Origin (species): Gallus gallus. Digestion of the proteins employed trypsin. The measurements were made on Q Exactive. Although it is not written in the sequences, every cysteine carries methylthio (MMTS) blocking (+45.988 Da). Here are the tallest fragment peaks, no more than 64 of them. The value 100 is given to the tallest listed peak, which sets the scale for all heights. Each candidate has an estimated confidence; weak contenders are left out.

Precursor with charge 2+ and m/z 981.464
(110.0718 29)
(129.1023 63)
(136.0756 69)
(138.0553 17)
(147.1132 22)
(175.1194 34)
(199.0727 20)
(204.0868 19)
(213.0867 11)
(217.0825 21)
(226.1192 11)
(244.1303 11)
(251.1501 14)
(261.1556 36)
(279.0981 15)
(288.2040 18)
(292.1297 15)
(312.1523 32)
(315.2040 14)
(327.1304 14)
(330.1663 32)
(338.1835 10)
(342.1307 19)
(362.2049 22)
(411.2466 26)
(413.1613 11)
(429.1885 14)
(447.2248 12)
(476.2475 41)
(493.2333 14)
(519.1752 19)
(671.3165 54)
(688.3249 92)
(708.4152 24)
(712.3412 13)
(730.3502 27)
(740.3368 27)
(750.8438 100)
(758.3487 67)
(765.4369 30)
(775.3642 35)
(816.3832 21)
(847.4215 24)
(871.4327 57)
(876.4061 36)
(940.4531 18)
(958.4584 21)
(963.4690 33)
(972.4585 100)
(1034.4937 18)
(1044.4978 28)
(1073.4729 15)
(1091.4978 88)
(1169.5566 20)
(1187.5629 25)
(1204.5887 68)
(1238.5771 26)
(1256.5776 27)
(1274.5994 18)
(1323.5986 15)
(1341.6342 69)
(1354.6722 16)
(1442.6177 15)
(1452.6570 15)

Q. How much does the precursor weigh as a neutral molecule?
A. The value is 1960.913 Da, the product of (m/z − 1.00728) and 2.

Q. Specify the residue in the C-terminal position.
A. Lysine [K].

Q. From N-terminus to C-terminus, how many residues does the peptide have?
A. 17 residues.

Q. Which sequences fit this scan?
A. ESIYQHLSQTSPDNTNK
Confidence: very high
Not ruled out: nothing close

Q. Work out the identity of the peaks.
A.
972.4585	precursor-H2O++
688.3249	y6
1091.4978	y10
1341.6342	y12
136.0756	imm(Y)
1204.5887	y11
758.3487	b6
129.1023	y1-H2O
871.4327	b7
671.3165	y12++
476.2475	y4
261.1556	y2
876.4061	y8
775.3642	y7
312.1523	b3-H2O
330.1663	b3
110.0718	imm(H)
740.3368	b6-H2O
1256.5776	b11-H2O
730.3502	a6
1187.5629	b10
362.2049	y3
147.1132	y1
217.0825	b2
958.4584	b8
1169.5566	b10-H2O
199.0727	b2-H2O
1274.5994	b11
940.4531	b8-H2O
292.1297	internal YQ
1073.4729	y10-H2O
1452.6570	y13-NH3
251.1501	internal HL
327.1304	internal PDN
429.1885	internal YQH
493.2333	b4
244.1303	y2-NH3
213.0867	internal PD
338.1835	internal HLS

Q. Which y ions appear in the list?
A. y1, y2, y3, y4, y6, y7, y8, y10, y11 and y12.

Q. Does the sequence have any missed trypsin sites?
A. Missed sites: 0.